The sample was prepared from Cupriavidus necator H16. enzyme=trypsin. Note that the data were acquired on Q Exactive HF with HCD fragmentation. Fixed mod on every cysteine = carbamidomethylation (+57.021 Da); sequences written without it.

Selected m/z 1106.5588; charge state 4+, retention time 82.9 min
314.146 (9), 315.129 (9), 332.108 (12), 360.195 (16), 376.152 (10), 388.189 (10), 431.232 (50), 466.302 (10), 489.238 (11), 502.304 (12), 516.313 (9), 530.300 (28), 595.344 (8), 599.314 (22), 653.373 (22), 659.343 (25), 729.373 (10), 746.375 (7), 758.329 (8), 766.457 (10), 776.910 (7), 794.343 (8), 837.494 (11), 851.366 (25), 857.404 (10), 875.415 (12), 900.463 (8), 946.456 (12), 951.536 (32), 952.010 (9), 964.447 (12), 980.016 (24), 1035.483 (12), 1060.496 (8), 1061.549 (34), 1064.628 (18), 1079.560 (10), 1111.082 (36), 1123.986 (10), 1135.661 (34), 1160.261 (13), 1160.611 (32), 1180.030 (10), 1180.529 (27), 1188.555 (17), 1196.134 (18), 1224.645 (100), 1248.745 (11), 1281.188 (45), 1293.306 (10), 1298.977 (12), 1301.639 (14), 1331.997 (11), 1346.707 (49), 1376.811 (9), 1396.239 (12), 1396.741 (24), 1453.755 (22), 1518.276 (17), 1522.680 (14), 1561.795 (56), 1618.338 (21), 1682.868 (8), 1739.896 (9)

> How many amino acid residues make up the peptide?
Number of residues: 40.

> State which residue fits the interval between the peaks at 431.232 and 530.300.
The gap equals 99.068 and corresponds to valine (V), which has a residue mass of 99.068.

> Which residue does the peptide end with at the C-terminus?
R, arginine.

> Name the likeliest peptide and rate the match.
AVLM(+15.99)VESEANQLSEDVMLGAVVYGHEQMQIAINAIHELVR - 99%

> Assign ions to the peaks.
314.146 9 int. ANQ
315.129 9 int. EAN
332.108 12 int. SED
360.195 16 int. VLM(+15.99)
376.152 10 int. M(+15.99)VE
388.189 10 unknown
431.232 50 b4
466.302 10 b5-CH4SO
489.238 11 int. LM(+15.99)VE
502.304 12 a5
516.313 9 y4
530.300 28 b5
595.344 8 b6-CH4SO
599.314 22 unknown
653.373 22 y5
659.343 25 b6
729.373 10 unknown
746.375 7 b7
758.329 8 unknown
766.457 10 y6
776.910 7 unknown
794.343 8 unknown
837.494 11 y7
851.366 25 unknown
857.404 10 b8-H2O
875.415 12 b8
900.463 8 unknown
946.456 12 b9
951.536 32 y8
952.010 9 unknown
964.447 12 unknown
980.016 24 y17^2+
1035.483 12 unknown
1060.496 8 b10
1061.549 34 y18^2+
1064.628 18 y9
1079.560 10 unknown
1111.082 36 y19^2+
1123.986 10 unknown
1135.661 34 y10
1160.261 13 unknown
1160.611 32 y20^2+
1180.030 10 unknown
1180.529 27 unknown
1188.555 17 b11
1196.134 18 y21^2+
1224.645 100 y22^2+
1248.745 11 y11
1281.188 45 y23^2+
1293.306 10 unknown
1298.977 12 unknown
1301.639 14 b12
1331.997 11 unknown
1346.707 49 y24^2+
1376.811 9 y12
1396.239 12 y25^2+
1396.741 24 y25^2+ iso1
1453.755 22 y26^2+
1518.276 17 y27^2+
1522.680 14 unknown
1561.795 56 y28^2+
1618.338 21 y29^2+
1682.868 8 unknown
1739.896 9 unknown

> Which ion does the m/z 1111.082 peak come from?
Ion y19^2+ is the peak at m/z 1111.082: the last 19 residues (VYGHEQMQIAINAIHELVR), charge 2+.